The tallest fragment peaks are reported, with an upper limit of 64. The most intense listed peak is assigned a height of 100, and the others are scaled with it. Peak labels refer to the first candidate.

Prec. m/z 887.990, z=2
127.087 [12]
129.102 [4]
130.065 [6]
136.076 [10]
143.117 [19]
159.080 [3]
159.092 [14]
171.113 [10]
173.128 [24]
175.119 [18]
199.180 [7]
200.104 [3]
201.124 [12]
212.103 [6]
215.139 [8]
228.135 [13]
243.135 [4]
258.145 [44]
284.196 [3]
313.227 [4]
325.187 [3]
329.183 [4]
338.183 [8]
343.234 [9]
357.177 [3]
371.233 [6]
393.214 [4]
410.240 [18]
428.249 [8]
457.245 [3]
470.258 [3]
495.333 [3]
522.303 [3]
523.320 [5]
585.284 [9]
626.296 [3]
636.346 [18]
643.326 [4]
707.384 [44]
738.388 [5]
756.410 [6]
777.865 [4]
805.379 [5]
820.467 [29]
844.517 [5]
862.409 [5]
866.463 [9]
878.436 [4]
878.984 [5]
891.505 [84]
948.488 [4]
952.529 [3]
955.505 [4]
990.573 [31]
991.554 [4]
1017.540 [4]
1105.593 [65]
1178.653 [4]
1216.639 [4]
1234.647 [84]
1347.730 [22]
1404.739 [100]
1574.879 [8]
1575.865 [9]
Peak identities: 1404.739 -> y13; 891.505 -> y8; 1234.647 -> y11; 1105.593 -> y10; 707.384 -> y6; 258.145 -> b3; 990.573 -> y9; 820.467 -> y7; 173.128 -> a2; 1347.730 -> y12; 143.117 -> int. IG-CO; 410.240 -> b5-H2O; 175.119 -> y1; 636.346 -> y5; 228.135 -> int. GLG; 201.124 -> b2; 171.113 -> int. IG; 136.076 -> imm Y; 866.463 -> b9-H2O; 343.234 -> a4; 215.139 -> int. LE-CO; 338.183 -> y2; 428.249 -> b5; 371.233 -> b4; 523.320 -> b6-H2O; 878.984 -> precursor-H2O++; 1216.639 -> y11-H2O; 243.135 -> int. LE; 955.505 -> b10; 522.303 -> y4; 284.196 -> int. IGL
Assignment: SIGLGLEDVALANALYR
Estimated confidence: 99%
Modified residues: none
Elemental formula: C79H131N21O25
Calculated mass: 1773.9625 Da
Explained intensity: 81%
Backbone bonds with an ion: 14 of 16
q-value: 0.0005

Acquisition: The origin of the sample is Pseudomonas aeruginosa BWHPSA046. Conditions of this sample: strain: PAO1; material: total cell lysate; extract: streptavidin enrichment of desthiobiotin-clicked proteins. Peptides were produced with trypsin as the protease. Measurements were performed with Q Exactive Plus as the instrument. Peaks come from MaxQuant's processed lists, in which most multiply charged fragments are given as 1+.